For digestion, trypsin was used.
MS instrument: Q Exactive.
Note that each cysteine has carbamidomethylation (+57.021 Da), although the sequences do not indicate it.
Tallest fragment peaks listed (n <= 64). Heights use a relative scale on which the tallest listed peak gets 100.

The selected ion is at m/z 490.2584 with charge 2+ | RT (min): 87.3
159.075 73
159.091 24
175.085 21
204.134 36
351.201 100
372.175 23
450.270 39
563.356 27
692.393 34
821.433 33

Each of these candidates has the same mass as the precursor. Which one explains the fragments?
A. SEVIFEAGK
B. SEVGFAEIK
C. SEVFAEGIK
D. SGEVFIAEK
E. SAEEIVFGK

SAEEIVFGK, listed as E.

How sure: 99%
Matched peaks:
* 159.08 = b2
* 204.13 = y2
* 351.20 = y3
* 372.18 = int EEI
* 450.27 = y4
* 563.36 = y5
* 692.39 = y6
* 821.43 = y7